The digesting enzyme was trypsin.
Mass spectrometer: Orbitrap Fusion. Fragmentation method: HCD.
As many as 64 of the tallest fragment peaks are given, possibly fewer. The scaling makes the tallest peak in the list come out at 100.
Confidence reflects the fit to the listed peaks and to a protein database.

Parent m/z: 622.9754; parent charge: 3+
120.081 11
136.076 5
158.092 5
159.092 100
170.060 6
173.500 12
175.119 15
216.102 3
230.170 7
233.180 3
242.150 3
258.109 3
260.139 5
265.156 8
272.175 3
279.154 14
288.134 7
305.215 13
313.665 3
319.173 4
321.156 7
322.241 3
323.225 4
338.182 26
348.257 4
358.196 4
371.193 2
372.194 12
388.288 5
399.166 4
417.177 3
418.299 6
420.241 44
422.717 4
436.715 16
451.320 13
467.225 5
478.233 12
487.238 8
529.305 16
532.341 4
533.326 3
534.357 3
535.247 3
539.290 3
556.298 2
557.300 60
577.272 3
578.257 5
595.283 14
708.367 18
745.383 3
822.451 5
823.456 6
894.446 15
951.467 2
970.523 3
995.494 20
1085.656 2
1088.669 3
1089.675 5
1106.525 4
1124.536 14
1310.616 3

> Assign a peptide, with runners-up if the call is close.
{"[TMTpro]-DHWETWLQEYR": 0.99}

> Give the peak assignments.
175.119 -> y1; 338.182 -> y2; 467.225 -> y3; 595.283 -> y4; 708.367 -> y5; 894.446 -> y6; 995.494 -> y7; 1124.536 -> y8; 1310.616 -> y9; 420.241 -> b1; 557.300 -> b2; 279.154 -> b2++; 372.194 -> b3++; 436.715 -> b4++; 487.238 -> b5++; 158.092 -> y1-NH3; 321.156 -> y2-NH3; 577.272 -> y4-H2O; 578.257 -> y4-NH3; 1106.525 -> y8-H2O; 539.290 -> b2-H2O; 478.233 -> b5-H2O++; 529.305 -> a2; 242.150 -> internal LQ; 258.109 -> internal QE; 260.139 -> internal TW-CO; 288.134 -> internal TW; 371.193 -> internal LQE; 399.166 -> internal WET-H2O; 417.177 -> internal WET; 136.076 -> imm. Y; 159.092 -> imm. W; 305.215 -> intact tag

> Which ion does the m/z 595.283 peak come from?
The ion at m/z 595.283 is y4, corresponding to the last 4 residues (QEYR), charge 1+.

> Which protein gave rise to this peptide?
Selenoprotein O (Selenoo, B2GVA1), residues 553 to 563; number of other genes with the same peptide: 1.

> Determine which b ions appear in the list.
b1, b2, b3, b4 and b5.

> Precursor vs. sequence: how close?
The calculated m/z equals 622.9747; accordingly, the error equals +1.2 ppm.